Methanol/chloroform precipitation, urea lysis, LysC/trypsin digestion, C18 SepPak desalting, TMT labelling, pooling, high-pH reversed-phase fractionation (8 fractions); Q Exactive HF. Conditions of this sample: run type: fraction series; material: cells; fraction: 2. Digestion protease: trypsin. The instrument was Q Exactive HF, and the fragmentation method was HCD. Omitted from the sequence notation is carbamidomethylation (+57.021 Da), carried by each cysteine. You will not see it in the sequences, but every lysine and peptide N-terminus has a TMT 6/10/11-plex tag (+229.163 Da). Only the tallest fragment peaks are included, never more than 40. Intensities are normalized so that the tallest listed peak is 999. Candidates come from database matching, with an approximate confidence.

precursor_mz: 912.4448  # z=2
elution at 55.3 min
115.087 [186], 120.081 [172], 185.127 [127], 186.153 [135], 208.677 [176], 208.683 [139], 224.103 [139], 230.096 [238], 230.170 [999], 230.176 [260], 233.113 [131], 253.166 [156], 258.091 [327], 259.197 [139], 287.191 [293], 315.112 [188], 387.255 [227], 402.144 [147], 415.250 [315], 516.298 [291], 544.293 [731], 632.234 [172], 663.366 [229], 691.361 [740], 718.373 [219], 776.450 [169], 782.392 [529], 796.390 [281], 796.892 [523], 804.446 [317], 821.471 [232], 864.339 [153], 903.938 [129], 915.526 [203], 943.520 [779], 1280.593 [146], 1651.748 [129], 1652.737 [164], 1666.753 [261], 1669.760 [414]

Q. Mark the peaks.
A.
immonium F	120.081
internal PC-CO	230.096
tag ion	230.170
y2	233.113
internal PC	258.091
a1	259.197
b1	287.191
internal PCG	315.112
a2	387.255
internal PCGS	402.144
b2	415.250
a3	516.298
b3	544.293
internal PCGSTE	632.234
a4	663.366
b4	691.361
a5	776.450
b12^2	796.390
b12^2 isotope	796.892
b5	804.446
y8	864.339
prec-NH3^2	903.938
b6-NH3	943.520
y11	1280.593

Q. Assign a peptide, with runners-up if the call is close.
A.
1. GQEFLRPCGSTEVD [99%]

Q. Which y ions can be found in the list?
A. y2, y8 and y11.